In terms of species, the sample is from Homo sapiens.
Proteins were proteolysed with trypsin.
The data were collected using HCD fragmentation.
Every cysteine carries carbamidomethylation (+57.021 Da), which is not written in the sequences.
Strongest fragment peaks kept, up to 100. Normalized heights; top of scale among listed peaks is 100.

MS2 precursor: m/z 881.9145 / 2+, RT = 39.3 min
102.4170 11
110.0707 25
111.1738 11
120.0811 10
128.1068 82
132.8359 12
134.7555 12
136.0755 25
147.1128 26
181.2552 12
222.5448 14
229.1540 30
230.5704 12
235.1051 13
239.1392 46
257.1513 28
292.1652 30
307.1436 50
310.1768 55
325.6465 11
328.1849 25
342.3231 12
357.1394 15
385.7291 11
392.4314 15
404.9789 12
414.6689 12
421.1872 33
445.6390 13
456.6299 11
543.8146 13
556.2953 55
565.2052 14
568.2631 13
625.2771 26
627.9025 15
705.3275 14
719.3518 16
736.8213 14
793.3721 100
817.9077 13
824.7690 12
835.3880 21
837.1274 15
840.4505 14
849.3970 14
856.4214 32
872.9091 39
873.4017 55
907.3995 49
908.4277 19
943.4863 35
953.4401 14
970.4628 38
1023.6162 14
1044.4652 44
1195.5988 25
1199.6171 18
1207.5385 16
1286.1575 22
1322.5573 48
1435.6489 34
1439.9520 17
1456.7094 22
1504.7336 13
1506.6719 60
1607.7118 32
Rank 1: (ac)-LTALDYHNPAGFNCK, 99%
Mods: acetylation on the N-terminus | Monoisotopic mass: 1761.8145 Da | Precursor mass error: -0.0 ppm | Intensity explained: 67% | Protein: RNA transcription, translation and transport factor protein (RTRAF, Q9Y224) | Protein's organism: Homo sapiens | Neutral mass: 1761.814 Da | Residues whose order the peaks leave open: P9-A10
Labelled peaks: 147.1128: y1, 307.1436: y2, 421.1872: y3, 568.2631: y4, 625.2771: y5, 793.3721: y7, 907.3995: y8, 1044.4652: y9, 1207.5385: y10, 1322.5573: y11, 1435.6489: y12, 1506.6719: y13, 1607.7118: y14, 257.1513: b2, 328.1849: b3, 556.2953: b5, 719.3518: b6, 856.4214: b7, 970.4628: b8, 1456.7094: b13, 239.1392: b2-H2O, 310.1768: b3-H2O, 953.4401: b8-NH3, 128.1068: a1, 229.1540: a2, 872.9091: p-H2O++, 873.4017: p-NH3++, 110.0707: imm. H, 120.0811: imm. F, 136.0755: imm. Y